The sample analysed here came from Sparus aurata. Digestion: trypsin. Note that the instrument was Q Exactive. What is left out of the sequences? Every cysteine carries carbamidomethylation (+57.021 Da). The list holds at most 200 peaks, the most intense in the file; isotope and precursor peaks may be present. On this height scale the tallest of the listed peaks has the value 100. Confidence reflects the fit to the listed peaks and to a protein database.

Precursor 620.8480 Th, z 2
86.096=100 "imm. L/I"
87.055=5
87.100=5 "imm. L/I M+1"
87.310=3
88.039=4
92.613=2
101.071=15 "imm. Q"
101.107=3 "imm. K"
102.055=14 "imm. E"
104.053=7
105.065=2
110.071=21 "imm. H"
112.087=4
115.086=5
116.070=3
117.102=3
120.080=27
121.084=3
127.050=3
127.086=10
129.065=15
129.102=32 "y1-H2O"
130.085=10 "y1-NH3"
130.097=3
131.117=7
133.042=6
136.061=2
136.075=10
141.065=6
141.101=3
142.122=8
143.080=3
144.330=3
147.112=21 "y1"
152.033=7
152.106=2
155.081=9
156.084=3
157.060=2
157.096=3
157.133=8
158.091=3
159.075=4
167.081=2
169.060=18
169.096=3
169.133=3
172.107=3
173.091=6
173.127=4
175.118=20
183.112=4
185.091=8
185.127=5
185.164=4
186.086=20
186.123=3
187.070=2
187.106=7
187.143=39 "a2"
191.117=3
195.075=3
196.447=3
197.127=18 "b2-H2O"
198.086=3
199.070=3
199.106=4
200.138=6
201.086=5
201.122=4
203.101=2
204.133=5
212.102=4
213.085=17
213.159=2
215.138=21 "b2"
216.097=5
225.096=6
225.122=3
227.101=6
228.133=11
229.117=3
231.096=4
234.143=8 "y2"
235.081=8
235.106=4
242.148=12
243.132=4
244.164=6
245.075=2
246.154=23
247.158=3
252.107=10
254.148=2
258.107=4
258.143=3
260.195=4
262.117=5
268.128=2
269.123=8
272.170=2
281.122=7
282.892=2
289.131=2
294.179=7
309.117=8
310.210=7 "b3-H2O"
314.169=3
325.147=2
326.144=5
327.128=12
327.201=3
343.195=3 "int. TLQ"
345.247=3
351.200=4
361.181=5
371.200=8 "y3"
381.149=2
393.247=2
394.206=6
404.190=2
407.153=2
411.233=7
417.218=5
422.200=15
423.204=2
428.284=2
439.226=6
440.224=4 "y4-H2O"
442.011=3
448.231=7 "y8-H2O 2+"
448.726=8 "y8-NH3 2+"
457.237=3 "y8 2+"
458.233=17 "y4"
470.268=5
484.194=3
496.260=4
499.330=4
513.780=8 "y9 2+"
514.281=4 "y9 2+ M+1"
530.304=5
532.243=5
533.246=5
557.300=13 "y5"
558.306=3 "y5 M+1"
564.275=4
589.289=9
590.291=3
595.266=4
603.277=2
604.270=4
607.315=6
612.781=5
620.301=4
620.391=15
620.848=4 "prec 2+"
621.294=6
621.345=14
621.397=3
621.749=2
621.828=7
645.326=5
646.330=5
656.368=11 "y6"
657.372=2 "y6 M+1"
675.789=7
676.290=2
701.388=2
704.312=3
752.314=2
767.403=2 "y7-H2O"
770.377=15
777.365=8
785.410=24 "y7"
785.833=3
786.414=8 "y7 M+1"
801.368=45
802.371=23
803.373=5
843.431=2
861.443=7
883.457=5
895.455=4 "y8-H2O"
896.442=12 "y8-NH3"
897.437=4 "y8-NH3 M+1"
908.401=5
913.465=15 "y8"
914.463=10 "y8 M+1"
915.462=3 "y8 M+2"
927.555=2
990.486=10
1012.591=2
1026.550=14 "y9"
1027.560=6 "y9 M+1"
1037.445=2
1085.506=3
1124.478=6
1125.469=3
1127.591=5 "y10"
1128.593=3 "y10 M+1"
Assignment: ITLQEVVSHSK (prob. 99%)
Molecular formula: C54H93N15O18
Mass error: -0.7 ppm
Intensity explained: 36%
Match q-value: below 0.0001
From protein: IQ motif containing GTPase activating protein 1 (IQGAP1, A0A671W2W0)
Protein positions: 1003-1013
Taxon: Sparus aurata
Measured neutral mass: 1239.681 Da
Residues whose order the peaks leave open: none
Likely interfering peptide: GPGNLPDIDDAR [z=2] - 155.081 = b2, 175.118 = y1, 212.102 = b3, 246.154 = y2, 326.144 = b4, 361.181 = y3, 439.226 = b5, 589.289 = y5, 704.312 = y6, 801.368 = y7